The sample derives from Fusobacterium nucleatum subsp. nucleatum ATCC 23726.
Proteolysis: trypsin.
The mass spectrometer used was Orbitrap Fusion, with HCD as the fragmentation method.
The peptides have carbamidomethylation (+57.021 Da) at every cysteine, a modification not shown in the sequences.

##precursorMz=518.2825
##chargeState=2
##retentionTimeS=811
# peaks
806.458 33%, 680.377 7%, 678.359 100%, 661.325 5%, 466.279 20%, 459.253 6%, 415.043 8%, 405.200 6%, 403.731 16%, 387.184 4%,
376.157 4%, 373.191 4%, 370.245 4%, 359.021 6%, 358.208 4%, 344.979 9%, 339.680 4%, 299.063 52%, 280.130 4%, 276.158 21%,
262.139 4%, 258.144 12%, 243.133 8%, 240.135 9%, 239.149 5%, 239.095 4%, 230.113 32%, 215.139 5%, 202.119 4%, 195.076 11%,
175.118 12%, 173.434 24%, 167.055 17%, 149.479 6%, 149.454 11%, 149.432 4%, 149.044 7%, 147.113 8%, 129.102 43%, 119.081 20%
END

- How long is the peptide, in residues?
  Its length is 8 residues.

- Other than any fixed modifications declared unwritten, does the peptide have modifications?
  Modifications to report: none.

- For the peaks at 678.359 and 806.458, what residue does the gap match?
  Gap 128.099: lysine (K), residue mass 128.095.

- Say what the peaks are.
  175.118 -> y1+, 202.119 -> a2+, 230.113 -> b2+, 339.680 -> y5++, 358.208 -> b3+, 403.731 -> y6++, 459.253 -> y7-NH3++, 466.279 -> y3+, 661.325 -> y5-NH3+, 678.359 -> y5+, 806.458 -> y6+

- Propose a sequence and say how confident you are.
  TQKPDYKR
Posterior probability: 90%

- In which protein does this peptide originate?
  Putative K(+)-stimulated pyrophosphate-energized sodium pump (hppA, Q8RHJ2), residues 540 to 547.

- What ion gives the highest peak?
  Identity of m/z 678.359: y5+ - the last 5 residues (PDYKR), charge 1+.